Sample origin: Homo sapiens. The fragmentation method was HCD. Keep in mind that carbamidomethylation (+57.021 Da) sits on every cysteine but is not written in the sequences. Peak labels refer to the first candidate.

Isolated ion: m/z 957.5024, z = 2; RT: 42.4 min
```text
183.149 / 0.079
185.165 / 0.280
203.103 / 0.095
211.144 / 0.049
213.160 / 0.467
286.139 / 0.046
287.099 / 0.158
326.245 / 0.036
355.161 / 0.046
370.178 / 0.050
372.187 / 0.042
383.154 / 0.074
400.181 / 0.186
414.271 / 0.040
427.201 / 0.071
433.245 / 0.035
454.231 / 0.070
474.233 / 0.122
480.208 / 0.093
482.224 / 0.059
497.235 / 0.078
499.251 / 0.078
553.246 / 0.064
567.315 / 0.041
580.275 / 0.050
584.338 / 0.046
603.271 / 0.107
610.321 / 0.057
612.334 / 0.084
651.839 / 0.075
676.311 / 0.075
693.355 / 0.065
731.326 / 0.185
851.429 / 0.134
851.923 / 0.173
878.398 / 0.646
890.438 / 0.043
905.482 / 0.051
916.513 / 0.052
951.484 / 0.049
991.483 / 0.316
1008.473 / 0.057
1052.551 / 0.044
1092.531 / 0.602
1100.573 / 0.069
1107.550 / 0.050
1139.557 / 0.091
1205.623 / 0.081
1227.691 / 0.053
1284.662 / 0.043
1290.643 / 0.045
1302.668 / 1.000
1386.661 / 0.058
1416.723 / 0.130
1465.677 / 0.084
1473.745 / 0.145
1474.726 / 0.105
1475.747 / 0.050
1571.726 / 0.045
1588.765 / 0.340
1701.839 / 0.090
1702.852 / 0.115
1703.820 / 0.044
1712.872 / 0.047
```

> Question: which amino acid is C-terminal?
Serine, i.e. S.

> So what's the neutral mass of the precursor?
1912.990 Da = 2 × (m/z − 1.00728).

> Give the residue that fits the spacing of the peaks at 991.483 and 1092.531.
For a gap of 101.048, the match is threonine (T), with residue mass 101.048.

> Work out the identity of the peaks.
203.103 y2+, 474.233 y4+, 603.271 y5+, 731.326 y6+, 878.398 y7+, 991.483 y8+, 1092.531 y9+, 1205.623 y10+, 1302.668 y11+, 651.839 y11++, 1416.723 y12+, 1473.745 y13+, 1588.765 y14+, 1701.839 y15+, 851.429 y15++, 213.160 b2+, 326.245 b3+, 612.334 b6+, 1284.662 y11-H2O+, 1571.726 y14-NH3+, 185.165 a2+, 584.338 a6+, 183.149 PI-CO internal, 211.144 PI internal, 286.139 IN(deam)G internal, 287.099 N(deam)GN internal, 400.181 IN(deam)GN internal, 851.923 y15++ 13C, 1702.852 y15+ 13C

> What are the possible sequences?
LVIN(deam)GNPITIFQERDPS
Probability: 0.95

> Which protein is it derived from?
Glyceraldehyde-3-phosphate dehydrogenase (GAPDH, P04406), residues 67 to 83.

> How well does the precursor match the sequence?
Theoretical m/z = 957.5020, thus error = +0.4 ppm.

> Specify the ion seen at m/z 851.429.
Identity of m/z 851.429: y15++ - the last 15 residues (INGNPITIFQERDPS), charge 2+.